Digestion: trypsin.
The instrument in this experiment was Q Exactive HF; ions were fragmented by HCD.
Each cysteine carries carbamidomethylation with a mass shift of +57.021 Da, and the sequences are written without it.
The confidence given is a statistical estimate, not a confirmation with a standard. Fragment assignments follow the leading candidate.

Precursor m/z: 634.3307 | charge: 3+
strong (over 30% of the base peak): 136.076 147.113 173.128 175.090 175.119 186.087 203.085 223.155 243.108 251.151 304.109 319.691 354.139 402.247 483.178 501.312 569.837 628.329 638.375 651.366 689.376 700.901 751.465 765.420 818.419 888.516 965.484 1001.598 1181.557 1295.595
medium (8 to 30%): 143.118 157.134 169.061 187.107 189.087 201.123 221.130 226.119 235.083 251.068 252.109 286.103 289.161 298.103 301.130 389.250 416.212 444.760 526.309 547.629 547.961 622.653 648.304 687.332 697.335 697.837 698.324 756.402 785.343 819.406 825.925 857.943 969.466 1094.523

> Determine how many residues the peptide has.
A total of 17 residues.

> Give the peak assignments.
| m/z | ion |
|---|---|
| 638.375 | y6 |
| 501.312 | y5 |
| 888.516 | y8 |
| 651.366 | y11^2 |
| 402.247 | y4 |
| 765.420 | y13^2 |
| 251.151 | int. HL |
| 175.119 | y1 |
| 628.329 | precursor-H2O^3 |
| 136.076 | immonium Y |
| 569.837 | y10^2 |
| 700.901 | y12^2 |
| 751.465 | y7 |
| 354.139 | b4-H2O |
| 1001.598 | y9 |
| 243.108 | int. GGQ |
| 483.178 | b5-H2O |
| 186.087 | int. GQ |
| 319.691 | y6^2 |
| 223.155 | int. HL-CO |
| 301.130 | int. YH |
| 169.061 | b2-H2O |
| 289.161 | y3 |
| 444.760 | y8^2 |

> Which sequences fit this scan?
  EGGQEVYHLHIHVLGGR (confidence 0.99)
Probable co-eluting peptide: MATSDVNSEFEYHTIR/3 at m/z 633.96, with b2 203.085, y3 389.250, y4 526.309, y5 689.376, y6 818.419, y7 965.484, y8 1094.523, y9 1181.557, y10 1295.595